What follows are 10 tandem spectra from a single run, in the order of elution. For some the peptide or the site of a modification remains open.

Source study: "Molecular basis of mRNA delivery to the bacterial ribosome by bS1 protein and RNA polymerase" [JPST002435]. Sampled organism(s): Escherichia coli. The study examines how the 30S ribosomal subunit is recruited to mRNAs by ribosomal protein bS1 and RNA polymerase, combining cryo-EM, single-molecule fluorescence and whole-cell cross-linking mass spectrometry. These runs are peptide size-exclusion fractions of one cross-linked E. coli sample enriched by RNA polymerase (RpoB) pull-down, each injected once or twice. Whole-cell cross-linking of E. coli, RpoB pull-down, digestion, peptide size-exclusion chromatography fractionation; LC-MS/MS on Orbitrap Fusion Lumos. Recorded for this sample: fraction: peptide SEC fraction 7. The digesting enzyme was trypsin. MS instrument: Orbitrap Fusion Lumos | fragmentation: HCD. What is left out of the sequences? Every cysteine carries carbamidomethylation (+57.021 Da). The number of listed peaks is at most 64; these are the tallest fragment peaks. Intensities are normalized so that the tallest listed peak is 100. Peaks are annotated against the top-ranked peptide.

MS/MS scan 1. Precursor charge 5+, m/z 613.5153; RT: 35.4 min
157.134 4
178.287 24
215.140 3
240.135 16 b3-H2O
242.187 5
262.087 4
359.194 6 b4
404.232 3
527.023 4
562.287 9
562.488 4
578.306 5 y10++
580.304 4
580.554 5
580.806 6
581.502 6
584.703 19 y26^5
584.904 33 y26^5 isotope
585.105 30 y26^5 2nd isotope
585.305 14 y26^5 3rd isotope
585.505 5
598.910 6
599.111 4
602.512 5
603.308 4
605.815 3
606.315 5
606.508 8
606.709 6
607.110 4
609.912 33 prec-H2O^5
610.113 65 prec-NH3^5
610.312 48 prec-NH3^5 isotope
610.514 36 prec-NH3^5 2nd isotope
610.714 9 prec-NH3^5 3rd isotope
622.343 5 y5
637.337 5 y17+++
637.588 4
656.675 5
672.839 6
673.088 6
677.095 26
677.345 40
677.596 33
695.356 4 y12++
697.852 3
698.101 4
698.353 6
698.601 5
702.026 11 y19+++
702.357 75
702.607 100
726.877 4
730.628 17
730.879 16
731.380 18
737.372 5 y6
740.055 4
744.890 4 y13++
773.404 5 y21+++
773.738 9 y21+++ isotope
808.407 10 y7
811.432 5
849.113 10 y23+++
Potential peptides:
1. GSLTCNLTIHGVQGHVAYPHLADNPVHR (confidence 90%)
Modified residues: only the fixed ones; Bond coverage: 12 of 27; Residues whose order the peaks leave open: G1-S2, L3-T4, N6-L7, T8-I9, H10-G11, V12-H15, A17-Y18, P19-L21, N24-R28

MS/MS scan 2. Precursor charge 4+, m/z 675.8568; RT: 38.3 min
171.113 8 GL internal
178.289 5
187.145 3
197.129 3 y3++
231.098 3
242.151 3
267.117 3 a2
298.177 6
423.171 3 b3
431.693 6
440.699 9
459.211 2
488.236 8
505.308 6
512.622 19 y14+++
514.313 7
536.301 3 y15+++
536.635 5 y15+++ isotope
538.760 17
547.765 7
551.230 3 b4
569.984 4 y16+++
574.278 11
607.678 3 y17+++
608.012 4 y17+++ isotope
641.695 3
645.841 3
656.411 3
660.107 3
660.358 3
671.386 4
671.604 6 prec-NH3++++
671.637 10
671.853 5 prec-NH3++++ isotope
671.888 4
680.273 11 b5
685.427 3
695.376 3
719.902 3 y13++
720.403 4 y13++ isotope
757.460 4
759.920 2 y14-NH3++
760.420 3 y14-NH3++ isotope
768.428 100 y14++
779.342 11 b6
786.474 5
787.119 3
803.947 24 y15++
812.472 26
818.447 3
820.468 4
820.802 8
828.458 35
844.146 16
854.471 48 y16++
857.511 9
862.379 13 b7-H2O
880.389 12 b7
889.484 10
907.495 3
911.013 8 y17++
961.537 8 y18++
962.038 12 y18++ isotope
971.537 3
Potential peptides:
1. M(+15.99)FQQEVTITAPNGLHTRPAAQFVK (confidence 90%)
Modified residues: oxidation on M1; Bond coverage: 10 of 23; Residues whose order the peaks leave open: M1-Q3, N12-Q21, F22-K24

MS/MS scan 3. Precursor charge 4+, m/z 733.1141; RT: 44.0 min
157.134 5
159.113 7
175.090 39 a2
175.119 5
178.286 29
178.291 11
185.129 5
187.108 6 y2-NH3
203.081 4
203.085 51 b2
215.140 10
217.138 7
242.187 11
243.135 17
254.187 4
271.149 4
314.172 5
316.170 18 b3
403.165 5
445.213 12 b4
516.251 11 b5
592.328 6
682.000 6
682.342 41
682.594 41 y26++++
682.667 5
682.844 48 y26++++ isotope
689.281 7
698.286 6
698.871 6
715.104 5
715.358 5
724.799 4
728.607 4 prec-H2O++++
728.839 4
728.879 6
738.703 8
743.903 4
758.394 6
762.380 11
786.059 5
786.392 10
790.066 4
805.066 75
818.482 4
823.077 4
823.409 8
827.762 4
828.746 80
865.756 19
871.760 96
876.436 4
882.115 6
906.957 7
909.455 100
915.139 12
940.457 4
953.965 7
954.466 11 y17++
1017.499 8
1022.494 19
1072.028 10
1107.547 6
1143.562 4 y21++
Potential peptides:
1. AMIEAGAAAVHFEDQLASVKKCGHM(+15.99)GGK (confidence 90%)
Modified residues: oxidation on M25; Bond coverage: 6 of 27; Residues whose order the peaks leave open: A1-M2, G6-A7, A8-H11, F12-K28

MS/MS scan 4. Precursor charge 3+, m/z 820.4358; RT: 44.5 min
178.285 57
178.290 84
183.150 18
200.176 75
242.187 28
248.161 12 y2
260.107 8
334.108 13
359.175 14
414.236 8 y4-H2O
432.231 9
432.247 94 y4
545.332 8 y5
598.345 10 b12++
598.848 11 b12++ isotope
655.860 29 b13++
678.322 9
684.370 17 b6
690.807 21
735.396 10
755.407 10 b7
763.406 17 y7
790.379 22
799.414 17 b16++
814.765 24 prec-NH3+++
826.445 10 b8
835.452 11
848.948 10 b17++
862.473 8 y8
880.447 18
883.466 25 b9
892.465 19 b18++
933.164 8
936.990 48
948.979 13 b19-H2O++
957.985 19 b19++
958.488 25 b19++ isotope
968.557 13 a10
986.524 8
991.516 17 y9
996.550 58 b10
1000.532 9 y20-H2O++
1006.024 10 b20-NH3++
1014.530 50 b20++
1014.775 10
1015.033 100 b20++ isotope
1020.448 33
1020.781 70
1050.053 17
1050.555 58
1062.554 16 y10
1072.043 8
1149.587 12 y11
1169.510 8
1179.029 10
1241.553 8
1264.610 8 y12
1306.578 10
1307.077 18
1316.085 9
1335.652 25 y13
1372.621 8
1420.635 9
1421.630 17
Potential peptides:
1. VRDALEAAGLKADSAEVSMIPSTK (confidence 99%)
Modified residues: none; Bond coverage: 16 of 23; Residues whose order the peaks leave open: V1-E6, P21-S22, T23-K24

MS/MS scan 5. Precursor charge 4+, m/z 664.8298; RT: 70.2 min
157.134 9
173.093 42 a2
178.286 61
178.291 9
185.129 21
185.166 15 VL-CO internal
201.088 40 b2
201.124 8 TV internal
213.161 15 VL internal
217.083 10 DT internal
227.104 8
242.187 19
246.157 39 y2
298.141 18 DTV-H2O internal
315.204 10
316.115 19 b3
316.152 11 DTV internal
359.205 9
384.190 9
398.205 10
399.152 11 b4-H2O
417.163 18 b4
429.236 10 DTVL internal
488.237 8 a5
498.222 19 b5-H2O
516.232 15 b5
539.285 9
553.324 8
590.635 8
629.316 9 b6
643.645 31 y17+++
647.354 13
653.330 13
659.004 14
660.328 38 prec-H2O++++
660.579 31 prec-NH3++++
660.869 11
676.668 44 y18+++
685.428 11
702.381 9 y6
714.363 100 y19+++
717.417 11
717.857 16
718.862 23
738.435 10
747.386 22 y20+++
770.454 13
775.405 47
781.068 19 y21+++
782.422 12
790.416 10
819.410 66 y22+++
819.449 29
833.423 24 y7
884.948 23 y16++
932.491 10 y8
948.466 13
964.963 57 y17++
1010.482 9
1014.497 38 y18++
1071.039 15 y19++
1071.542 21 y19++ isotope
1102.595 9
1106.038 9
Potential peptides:
1. AEDTVLVCGSFHTVAHVMEVIDAR (confidence 90%)
Modified residues: only the fixed ones; Bond coverage: 11 of 23; Residues whose order the peaks leave open: A1-E2, G9-H16, E19-D22, A23-R24

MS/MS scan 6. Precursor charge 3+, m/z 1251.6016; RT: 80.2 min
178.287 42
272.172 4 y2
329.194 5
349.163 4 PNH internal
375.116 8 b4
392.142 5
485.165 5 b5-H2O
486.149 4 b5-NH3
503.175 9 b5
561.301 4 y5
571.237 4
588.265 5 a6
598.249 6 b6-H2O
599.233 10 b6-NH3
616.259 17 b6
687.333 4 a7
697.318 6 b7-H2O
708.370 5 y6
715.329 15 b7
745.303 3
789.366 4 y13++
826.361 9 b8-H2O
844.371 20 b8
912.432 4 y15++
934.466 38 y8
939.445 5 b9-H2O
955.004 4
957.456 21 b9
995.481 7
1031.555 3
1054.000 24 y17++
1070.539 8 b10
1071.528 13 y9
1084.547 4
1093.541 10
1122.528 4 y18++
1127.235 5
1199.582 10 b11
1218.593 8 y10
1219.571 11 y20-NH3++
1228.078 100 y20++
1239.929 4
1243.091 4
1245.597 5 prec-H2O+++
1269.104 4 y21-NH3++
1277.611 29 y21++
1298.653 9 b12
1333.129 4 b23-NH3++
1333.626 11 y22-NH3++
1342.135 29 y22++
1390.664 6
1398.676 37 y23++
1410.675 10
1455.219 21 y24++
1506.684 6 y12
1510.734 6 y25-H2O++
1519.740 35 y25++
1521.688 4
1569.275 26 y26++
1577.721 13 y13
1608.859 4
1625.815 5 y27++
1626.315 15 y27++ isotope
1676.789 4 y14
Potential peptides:
1. SGDDQLVEIIEVPNHPWFVACQFHPEFTSTPR (confidence 99%)
Modified residues: only the fixed ones; Bond coverage: 21 of 31; Residues whose order the peaks leave open: S1-D4, P13-N14, P16-W17, C21-Q22, P25-E26, T28-T30, P31-R32

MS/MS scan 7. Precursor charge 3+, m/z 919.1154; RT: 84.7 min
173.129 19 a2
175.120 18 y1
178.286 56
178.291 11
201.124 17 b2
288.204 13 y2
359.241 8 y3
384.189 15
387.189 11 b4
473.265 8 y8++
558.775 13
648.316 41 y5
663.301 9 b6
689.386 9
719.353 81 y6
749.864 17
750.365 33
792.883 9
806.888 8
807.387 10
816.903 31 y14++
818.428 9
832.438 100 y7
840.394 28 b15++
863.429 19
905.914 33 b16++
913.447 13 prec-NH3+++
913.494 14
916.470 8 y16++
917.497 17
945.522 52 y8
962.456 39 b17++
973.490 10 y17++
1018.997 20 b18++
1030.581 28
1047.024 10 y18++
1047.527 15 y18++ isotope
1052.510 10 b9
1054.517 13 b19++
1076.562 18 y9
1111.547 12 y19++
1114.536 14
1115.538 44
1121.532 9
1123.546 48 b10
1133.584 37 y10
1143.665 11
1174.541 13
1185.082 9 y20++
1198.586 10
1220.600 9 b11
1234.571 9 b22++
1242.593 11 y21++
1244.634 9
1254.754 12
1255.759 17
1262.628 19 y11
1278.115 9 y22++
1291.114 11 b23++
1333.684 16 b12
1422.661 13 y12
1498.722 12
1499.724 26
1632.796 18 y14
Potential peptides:
1. SLADFEFNKAPLCEGMILACEAIR (confidence 99%)
Modified residues: only the fixed ones; Bond coverage: 21 of 23; Residues whose order the peaks leave open: S1-L2, C20-E21

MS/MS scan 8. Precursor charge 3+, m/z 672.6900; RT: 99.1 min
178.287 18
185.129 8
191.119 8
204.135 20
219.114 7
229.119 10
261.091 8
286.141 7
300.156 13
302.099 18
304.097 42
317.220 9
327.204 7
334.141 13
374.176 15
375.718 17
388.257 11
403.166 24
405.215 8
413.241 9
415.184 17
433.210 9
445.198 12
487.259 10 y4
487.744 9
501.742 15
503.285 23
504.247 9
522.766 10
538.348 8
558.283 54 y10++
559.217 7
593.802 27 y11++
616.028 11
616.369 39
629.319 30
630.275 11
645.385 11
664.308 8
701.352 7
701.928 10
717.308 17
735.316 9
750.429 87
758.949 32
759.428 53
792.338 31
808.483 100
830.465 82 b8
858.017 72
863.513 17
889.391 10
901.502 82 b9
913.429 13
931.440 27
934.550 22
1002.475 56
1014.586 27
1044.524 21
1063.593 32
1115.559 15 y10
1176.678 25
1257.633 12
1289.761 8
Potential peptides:
1. GM(+15.99)KGAIQKAEEIVASNPEK (confidence 60%)

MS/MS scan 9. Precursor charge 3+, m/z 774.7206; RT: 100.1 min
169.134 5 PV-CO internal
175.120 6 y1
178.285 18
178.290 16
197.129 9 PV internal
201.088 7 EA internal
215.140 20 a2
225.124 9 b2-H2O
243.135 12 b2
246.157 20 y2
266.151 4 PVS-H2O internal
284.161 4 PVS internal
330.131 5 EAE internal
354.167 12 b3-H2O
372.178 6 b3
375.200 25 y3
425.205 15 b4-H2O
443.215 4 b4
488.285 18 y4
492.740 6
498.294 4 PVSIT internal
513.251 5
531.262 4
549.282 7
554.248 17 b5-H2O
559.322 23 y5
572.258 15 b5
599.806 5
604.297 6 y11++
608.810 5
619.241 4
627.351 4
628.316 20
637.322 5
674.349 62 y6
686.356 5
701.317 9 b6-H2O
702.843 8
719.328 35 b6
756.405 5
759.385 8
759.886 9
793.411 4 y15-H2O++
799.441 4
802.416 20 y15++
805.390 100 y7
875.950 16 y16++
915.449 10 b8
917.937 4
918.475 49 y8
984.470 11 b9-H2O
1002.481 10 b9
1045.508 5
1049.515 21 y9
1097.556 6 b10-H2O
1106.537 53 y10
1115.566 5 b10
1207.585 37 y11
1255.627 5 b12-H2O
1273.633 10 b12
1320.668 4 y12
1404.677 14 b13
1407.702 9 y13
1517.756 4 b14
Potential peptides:
1. EIEAEFPVSITGMLMDAIEAR (confidence 99%)
Modified residues: none; Bond coverage: 18 of 20; Residues whose order the peaks leave open: E1-I2, P7-V8

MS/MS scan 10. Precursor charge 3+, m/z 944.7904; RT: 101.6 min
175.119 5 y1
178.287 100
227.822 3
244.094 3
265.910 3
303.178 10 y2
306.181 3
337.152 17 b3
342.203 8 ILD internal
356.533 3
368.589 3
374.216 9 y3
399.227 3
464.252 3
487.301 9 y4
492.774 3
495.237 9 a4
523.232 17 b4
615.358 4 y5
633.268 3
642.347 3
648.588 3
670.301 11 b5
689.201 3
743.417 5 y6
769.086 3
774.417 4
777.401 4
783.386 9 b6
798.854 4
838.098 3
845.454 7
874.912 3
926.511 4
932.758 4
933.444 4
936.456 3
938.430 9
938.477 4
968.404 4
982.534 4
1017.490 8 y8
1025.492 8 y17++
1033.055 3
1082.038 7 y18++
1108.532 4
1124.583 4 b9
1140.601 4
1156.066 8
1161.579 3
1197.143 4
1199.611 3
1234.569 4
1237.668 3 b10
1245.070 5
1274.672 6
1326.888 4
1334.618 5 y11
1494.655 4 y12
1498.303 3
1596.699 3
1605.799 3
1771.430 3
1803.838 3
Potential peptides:
1. (-17.03)-QPQWFILDLLTCTSENCQQLAQR (confidence 99%)
Modified residues: cyclisation to pyroglutamate on the N-terminus; Bond coverage: 15 of 22; Residues whose order the peaks leave open: Q1-Q3, L7-L9, T13-E15, N16-C17